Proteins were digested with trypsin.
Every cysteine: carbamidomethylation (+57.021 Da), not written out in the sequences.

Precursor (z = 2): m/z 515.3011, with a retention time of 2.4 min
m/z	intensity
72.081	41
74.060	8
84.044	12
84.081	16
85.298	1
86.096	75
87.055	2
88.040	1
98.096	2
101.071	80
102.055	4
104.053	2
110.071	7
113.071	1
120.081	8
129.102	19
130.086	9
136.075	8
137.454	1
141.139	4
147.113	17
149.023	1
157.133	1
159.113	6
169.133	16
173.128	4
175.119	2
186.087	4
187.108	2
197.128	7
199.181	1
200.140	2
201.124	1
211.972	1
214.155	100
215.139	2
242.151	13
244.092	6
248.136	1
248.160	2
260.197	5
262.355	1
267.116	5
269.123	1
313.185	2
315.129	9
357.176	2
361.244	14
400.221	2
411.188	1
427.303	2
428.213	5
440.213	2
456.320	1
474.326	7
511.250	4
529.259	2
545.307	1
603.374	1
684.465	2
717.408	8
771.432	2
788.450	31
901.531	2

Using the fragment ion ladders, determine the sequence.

The precursor m/z of 515.3011 at charge 2+ translates to a neutral mass of 1028.588 Da.

We read the y series from the C-terminus, starting from water plus a proton (19.018):
y1 147.113: +128.095 = K
y2 248.160: +101.047 = T
y ion 788.450: +540.290 = a gap that this step does not resolve
y ion 901.531: +113.081 = L/I
From the final y ion to the full peptide (MH+): 128.06 = Q

Reading from the N-terminal end, the b series starts at a proton (1.007):
b2 242.151: +241.144 = a gap (could be L/I + Q, in either order)
b3 357.176: +115.025 = D
b4 428.213: +71.037 = A

From b 428.213, y 248.160 and the neutral mass: 354.23 = a gap that this step does not resolve

Combined: QLDA[354.23 Da]TK. These steps give only the mass of each gap. Any L could be I.

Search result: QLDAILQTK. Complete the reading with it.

354.23 = ILQ (calculated 354.227)
The whole peptide comes to 1028.587 Da, against 1028.588 measured.

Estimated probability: 90%
Alternatives: QLDAIQLTK, 10%
Assigned peaks, taking the likeliest candidate: 147.11 -> y1, 248.16 -> y2, 788.45 -> y7, 901.53 -> y8, 242.15 -> b2, 357.18 -> b3, 428.21 -> b4, 129.10 -> y1-H2O, 130.09 -> y1-NH3, 411.19 -> b4-NH3, 101.07 -> a1, 214.16 -> a2, 400.22 -> a4, 74.06 -> T immonium, 84.04 -> Q-NH3 immonium, 84.08 -> K-NH3 immonium, 86.10 -> L/I immonium, 88.04 -> D immonium